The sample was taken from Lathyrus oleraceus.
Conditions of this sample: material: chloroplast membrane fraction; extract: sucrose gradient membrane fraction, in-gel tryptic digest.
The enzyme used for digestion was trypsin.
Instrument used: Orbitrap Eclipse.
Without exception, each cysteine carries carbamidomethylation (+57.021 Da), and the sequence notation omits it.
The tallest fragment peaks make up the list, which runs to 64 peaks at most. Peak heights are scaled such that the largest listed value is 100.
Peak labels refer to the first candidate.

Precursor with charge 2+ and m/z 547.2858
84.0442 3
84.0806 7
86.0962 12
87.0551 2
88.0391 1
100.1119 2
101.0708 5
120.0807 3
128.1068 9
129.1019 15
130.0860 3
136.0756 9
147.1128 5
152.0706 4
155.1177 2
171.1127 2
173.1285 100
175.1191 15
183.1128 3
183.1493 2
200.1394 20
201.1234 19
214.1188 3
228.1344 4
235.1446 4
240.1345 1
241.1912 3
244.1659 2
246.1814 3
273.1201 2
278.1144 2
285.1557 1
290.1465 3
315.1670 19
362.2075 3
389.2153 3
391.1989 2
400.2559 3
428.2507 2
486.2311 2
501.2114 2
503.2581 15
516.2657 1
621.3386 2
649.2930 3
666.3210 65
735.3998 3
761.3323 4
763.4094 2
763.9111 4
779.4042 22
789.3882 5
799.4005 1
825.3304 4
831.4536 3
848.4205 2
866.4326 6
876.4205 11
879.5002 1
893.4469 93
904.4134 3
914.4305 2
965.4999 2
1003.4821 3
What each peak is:
m/z 175.1191: y1+ +R
m/z 290.1465: y2+ +D
m/z 389.2153: y3+ +V
m/z 503.2581: y4+ +N
m/z 666.3210: y5+ +Y
m/z 779.4042: y6+ +I
m/z 893.4469: y7+ +N
m/z 201.1234: b2+ +TV
m/z 315.1670: b3+ +N
m/z 428.2507: b4+ +I
m/z 273.1201: y2-NH3+
m/z 486.2311: y4-NH3+
m/z 649.2930: y5-NH3+
m/z 876.4205: y7-NH3+
m/z 183.1128: b2-H2O+
m/z 173.1285: a2+
m/z 400.2559: a4+
m/z 200.1394: NI-CO internal
m/z 214.1188: VN internal
m/z 228.1344: NI internal
m/z 278.1144: YN internal
m/z 391.1989: NIY internal
m/z 86.0962: L/I immonium
m/z 87.0551: N immonium
m/z 88.0391: D immonium
m/z 136.0756: Y immonium
Peptide call: TVNIYNVDR (99%)
Mods: none | Chemical formula: C47H76N14O16 | Matched intensity: 77% | Bond coverage: 7 of 8 | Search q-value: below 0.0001 | Protein: glutamate synthase (ferredoxin) (KIW84_032656, A0A9D4XTP6) | Position in protein: 1364-1372 | Protein's organism: Pisum sativum | Residues the ladder does not order: T1-V2